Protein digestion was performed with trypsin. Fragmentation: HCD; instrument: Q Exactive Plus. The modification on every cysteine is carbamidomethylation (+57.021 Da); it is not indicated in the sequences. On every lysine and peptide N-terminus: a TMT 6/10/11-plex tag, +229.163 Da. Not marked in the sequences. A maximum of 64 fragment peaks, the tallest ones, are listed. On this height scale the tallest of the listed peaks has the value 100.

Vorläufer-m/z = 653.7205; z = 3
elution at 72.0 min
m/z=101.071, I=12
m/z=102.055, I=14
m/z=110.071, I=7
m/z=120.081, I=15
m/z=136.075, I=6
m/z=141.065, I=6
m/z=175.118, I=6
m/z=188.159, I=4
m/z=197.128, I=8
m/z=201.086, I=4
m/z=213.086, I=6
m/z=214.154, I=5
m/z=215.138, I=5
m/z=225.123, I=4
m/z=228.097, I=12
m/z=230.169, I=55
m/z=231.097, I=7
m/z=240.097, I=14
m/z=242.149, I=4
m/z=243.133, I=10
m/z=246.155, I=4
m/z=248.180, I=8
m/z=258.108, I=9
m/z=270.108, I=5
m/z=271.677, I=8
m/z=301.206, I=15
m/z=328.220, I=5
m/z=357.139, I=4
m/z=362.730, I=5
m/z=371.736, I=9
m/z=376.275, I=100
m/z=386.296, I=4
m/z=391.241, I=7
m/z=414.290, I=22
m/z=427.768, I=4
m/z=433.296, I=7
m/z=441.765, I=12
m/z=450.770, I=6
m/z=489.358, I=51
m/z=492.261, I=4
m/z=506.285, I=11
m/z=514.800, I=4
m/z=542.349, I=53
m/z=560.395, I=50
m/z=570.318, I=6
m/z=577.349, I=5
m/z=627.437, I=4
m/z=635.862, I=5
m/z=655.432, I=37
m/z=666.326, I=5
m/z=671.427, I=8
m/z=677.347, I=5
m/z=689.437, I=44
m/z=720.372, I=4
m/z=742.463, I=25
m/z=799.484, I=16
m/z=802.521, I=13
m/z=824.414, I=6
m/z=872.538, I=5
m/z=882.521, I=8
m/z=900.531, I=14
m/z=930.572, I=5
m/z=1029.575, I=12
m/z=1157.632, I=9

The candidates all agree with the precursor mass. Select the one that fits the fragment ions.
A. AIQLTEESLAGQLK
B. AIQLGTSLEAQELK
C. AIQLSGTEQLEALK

C
The b and y ion matches total 6 for A, 7 for B and 15 for C.

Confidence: 99%
Peak annotations: imm Q (101.071); imm E (102.055); int(EA) (201.086); int(TE-H2O) (213.086); int(IQ-CO) (214.154); int(LE-CO) (215.138); int(LE-H2O) (225.123); cleaved tag (230.169); int(TE) (231.097); int(EQ-H2O) (240.097); int(IQ) (242.149); int(LE) (243.133); int(EQ) (258.108); b1 (301.206); y1 (376.275); a2 (386.296); b2 (414.290); y2 (489.358); b3 (542.349); y3 (560.395); a4 (627.437); b4 (655.432); y4-H2O (671.427); y4 (689.437); b5 (742.463); b6 (799.484); y5 (802.521); a7 (872.538); b7-H2O (882.521); b7 (900.531); y6 (930.572); b8 (1029.575); b9 (1157.632)